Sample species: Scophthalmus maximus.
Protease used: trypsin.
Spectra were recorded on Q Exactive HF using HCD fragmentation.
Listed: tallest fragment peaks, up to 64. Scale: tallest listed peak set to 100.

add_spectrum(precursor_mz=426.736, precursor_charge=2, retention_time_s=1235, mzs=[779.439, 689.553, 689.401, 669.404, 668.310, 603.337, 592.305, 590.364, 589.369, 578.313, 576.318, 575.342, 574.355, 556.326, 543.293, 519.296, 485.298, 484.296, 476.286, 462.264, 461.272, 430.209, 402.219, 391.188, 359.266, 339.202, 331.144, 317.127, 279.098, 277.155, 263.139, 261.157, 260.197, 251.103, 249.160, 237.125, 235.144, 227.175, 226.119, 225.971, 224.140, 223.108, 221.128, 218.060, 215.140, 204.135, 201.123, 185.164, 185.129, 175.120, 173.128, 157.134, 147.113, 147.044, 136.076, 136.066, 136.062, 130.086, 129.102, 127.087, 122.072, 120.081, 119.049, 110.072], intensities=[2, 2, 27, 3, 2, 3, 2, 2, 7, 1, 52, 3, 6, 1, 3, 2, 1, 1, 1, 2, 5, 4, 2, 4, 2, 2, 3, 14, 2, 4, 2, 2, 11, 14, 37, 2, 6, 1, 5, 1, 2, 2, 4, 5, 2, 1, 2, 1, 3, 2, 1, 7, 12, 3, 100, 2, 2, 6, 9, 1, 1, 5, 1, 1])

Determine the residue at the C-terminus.
Lysine, i.e. K.

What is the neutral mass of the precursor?
M = (m/z − 1.00728) × 2 = 851.457 Da.

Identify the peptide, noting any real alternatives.
1. YLGC[+57.0215]VIK (secure, 99%)

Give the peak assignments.
136.08 is imm(Y) | 576.32 is y5 | 249.16 is a2 | 689.40 is y6 | 317.13 is int. GC[+57.0215]V | 147.11 is y1 | 260.20 is y2 | 129.10 is y1-H2O | 130.09 is y1-NH3 | 218.06 is int. GC[+57.0215] | 430.21 is int. LGC[+57.0215]V | 277.16 is b2 | 331.14 is int. LGC[+57.0215] | 359.27 is y3 | 519.30 is y4

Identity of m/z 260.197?
The m/z 260.197 peak is y2, meaning the last 2 residues (IK), charge 1+.

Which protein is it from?
aromatase (SMAX5B_011491, A0A2U9BMZ4), residues 369 to 375 (not unique: other genes encoding it, 2).

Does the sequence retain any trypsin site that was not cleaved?
Zero missed sites.